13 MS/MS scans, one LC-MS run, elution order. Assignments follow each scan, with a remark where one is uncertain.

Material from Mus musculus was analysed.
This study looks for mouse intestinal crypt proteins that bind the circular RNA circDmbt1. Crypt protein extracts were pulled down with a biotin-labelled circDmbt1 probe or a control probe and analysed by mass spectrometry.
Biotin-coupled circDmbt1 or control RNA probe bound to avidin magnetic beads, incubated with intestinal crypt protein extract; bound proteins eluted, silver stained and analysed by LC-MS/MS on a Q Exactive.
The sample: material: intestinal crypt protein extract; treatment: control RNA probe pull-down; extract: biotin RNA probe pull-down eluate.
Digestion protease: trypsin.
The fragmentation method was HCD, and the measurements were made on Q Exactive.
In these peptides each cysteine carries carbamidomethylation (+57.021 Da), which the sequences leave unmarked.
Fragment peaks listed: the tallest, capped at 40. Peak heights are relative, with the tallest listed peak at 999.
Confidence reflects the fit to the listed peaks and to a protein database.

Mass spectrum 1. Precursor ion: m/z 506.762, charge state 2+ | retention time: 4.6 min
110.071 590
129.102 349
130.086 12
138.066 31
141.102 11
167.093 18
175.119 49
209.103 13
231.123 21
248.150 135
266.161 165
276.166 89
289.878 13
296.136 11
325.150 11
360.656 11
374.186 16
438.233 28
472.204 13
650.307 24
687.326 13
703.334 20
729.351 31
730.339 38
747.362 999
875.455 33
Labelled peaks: y1 (175.119); y2 (276.166); y6 (650.307); y7 (747.362); y7^2+ (374.186); y8 (875.455); y8^2+ (438.233); b2 (266.161); y7-H2O (729.351); y7-NH3 (730.339); b2-H2O (248.150); int. PGSTE (472.204); Imm-H (110.071)
Top hit: HKPGSTETR - 0.99
Explained intensity: 81% | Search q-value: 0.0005 | Species: Mus musculus

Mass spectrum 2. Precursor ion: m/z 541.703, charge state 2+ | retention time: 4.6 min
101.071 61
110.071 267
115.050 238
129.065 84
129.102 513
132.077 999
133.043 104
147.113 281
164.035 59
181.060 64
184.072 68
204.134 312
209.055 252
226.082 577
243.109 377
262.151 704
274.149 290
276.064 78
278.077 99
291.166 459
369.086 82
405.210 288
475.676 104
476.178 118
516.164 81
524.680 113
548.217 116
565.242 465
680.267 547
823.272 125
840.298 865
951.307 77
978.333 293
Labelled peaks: y1 (147.113); y2 (204.134); y3 (291.166); y4 (405.210); y5 (565.242); y6 (680.267); y7 (840.298); b2 (243.109); y1-H2O (129.102); y5-NH3 (548.217); y7-NH3 (823.272); y8-H2O^2+ (475.676); b2-NH3 (226.082); int. CD (276.064); Imm-Q (101.071); Imm-C(cam) (133.043); y8-H2O^2+ isotope (476.178)
Top hit: NQCDCNSGK - 0.99
Explained intensity: 59% | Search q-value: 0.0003 | Species: Mus musculus

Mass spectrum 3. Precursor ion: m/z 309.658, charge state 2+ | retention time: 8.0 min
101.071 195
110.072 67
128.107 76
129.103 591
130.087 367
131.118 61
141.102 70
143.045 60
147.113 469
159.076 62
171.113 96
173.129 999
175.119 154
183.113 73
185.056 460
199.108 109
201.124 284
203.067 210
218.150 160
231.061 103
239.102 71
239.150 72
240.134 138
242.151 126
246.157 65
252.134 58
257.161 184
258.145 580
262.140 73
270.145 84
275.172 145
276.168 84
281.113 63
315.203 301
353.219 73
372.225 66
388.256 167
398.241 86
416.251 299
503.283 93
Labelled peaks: none made
Top hit: not identified

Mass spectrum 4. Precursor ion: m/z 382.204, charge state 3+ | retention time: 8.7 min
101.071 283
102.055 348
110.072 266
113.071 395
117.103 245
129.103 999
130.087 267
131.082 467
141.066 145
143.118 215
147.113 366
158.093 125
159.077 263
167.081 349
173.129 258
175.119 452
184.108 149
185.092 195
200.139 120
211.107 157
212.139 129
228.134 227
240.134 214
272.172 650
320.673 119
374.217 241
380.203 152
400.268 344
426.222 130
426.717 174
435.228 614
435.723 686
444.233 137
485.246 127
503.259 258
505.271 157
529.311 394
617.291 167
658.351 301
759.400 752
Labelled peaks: y1 (175.119); y2 (272.172); y3 (400.268); y4 (529.311); y5 (658.351); y6 (759.400); y6^2+ (380.203); y7^2+ (444.233); b2 (159.077); y1-NH3 (158.093); y5-H2O^2+ (320.673); y7-H2O^2+ (435.228); y7-NH3^2+ (435.723); b2-H2O (141.066); b3-H2O (240.134); a2 (131.082); int. VQ-CO (200.139); int. VQ (228.134); Imm-Q (101.071); Imm-E (102.055)
Top hit: GTVQTEEKPR - 0.99
Explained intensity: 56% | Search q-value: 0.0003 | Species: Mus musculus

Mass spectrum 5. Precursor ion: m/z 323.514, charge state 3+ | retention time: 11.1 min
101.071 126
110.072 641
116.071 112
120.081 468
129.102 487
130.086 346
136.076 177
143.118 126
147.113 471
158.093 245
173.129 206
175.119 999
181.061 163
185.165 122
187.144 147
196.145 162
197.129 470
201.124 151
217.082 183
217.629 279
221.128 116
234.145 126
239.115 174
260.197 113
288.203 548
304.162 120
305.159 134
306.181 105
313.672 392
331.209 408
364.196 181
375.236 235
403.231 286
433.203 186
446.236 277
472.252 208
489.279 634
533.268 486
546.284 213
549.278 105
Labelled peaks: y1 (175.119); y2 (288.203); y3 (375.236); y4 (489.279); y5^2+ (313.672); y6^2+ (364.196); y1-NH3 (158.093); y4-NH3 (472.252); y5-NH3^2+ (305.159); a1 (101.071); Imm-H (110.072)
Top hit: QLTHNSIR - 0.99
Explained intensity: 39% | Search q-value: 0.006 | Species: Mus musculus

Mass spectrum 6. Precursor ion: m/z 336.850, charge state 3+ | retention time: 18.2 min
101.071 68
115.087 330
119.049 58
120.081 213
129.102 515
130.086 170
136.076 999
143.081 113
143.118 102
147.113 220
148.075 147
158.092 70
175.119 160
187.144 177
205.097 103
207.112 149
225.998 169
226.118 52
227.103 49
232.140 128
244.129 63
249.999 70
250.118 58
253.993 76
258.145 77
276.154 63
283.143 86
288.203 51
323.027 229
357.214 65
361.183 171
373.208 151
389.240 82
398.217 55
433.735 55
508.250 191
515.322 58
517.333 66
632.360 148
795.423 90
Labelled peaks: y1 (147.113); y2 (276.154); y3 (389.240); y4 (517.333); y5 (632.360); y6 (795.423); y6^2+ (398.217); y7^2+ (433.735); b2 (143.081); y1-H2O (129.102); y1-NH3 (130.086); y2-H2O (258.145); a2 (115.087); int. DK (244.129); int. DKL (357.214); Imm-Y (136.076)
Top hit: AAAYDKLEK - 0.99
Explained intensity: 53% | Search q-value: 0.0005 | Species: Mus musculus

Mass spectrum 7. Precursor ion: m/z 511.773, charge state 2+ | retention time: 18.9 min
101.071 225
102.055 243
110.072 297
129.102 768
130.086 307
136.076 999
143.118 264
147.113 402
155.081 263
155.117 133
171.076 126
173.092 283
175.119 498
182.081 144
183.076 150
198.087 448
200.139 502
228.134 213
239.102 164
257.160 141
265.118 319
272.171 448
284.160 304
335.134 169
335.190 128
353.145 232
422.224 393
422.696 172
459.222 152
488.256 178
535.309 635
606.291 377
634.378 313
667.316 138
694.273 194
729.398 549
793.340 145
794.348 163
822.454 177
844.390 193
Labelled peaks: y1 (147.113); y3 (335.190); y4 (422.224); y5 (535.309); y6 (634.378); y8 (822.454); y1-H2O (129.102); y1-NH3 (130.086); b2-H2O (183.076); a1 (102.055); a2 (173.092)
Top hit: EASTVLSSTK - 0.99
Explained intensity: 32% | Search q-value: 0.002

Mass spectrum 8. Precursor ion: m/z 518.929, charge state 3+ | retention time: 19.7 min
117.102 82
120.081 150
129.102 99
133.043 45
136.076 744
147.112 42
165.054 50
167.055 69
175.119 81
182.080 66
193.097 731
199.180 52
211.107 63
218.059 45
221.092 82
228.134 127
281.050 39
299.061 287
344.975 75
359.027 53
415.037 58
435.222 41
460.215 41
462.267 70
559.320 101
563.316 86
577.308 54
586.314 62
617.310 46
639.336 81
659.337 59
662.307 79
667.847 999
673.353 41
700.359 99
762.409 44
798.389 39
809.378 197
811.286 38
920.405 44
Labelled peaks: y1 (175.119); y6 (700.359); y11^2+ (639.336); Imm-Y (136.076)
Top hit: NYYTIVTEAPLDR - 0.90
Explained intensity: 19% | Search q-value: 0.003 | Species: Mus musculus

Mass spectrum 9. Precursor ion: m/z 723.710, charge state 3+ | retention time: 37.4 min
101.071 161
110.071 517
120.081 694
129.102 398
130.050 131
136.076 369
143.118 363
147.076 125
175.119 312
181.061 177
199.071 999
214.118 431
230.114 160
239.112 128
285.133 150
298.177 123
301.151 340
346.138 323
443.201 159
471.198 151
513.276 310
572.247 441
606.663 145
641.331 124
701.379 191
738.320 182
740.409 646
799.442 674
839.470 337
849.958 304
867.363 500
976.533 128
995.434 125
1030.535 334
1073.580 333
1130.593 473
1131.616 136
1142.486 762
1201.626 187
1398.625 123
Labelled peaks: y1 (175.119); y5 (513.276); y6 (641.331); y7 (740.409); y8 (839.470); y9 (976.533); y10 (1073.580); y11 (1130.593); y12 (1201.626); y14^2+ (701.379); y16^2+ (799.442); y17^2+ (849.958); b4 (471.198); b5 (572.247); a4 (443.201); int. HT (239.112); int. FH (285.133); int. TPV (298.177); Imm-Q (101.071); Imm-H (110.071); Imm-F (120.081)
Top hit: GEFHTPVTVAGPHVVQPSGPR - 0.99
Explained intensity: 52% | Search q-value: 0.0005 | Species: Mus musculus

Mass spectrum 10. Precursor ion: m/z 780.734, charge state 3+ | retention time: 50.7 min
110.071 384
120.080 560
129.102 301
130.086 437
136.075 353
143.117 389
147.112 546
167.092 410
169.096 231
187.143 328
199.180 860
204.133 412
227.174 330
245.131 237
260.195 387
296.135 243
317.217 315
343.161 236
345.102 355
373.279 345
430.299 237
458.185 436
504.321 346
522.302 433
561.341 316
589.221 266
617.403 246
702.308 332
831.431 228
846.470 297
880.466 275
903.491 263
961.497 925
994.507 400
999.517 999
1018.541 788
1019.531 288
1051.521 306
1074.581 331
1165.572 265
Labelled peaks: none made
Top hit: unknown

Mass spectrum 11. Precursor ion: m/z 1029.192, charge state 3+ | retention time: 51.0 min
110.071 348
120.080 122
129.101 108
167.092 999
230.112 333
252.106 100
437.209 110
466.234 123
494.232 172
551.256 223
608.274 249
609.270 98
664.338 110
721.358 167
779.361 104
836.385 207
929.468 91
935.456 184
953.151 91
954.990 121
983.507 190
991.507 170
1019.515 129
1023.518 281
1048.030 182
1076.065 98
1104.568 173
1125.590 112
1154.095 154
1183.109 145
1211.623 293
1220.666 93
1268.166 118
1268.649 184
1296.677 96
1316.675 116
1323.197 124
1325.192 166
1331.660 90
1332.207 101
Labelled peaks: none made
Top hit: unassigned

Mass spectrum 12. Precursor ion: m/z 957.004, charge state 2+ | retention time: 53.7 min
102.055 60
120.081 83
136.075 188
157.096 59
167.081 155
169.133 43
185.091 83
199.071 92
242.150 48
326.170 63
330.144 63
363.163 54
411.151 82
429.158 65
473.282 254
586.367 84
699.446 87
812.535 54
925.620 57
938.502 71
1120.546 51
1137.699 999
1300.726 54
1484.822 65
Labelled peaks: y4 (473.282); y5 (586.367); y6 (699.446); y7 (812.535); y8 (925.620); y10 (1137.699); y13 (1484.822); b4 (429.158); b4-H2O (411.151); a2 (185.091); int. PDI (326.170); Imm-E (102.055); Imm-Y (136.075)
Top hit: [-17.0265]-QTSEPSYPDILLIAINR - 0.90
Explained intensity: 73% | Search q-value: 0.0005 | Species: Mus musculus

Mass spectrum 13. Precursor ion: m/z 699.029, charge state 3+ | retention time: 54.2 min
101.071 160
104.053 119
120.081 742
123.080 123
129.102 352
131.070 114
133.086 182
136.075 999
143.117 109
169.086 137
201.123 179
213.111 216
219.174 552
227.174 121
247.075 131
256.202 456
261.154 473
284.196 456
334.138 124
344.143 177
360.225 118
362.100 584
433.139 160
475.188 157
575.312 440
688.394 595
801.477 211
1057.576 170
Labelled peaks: y2 (261.154); y3 (360.225); y5 (575.312); y6 (688.394); y7 (801.477); b2 (247.075); b3 (362.100); b4 (475.188); y1-H2O (129.102); int. TV (201.123); int. LL (227.174); int. DDL (344.143); Imm-Q (101.071); Imm-M (104.053); Imm-Y (136.075)
Top hit: MDDLLTSYVQQLLNTVNK - 0.90
Explained intensity: 58% | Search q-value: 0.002 | Species: Mus musculus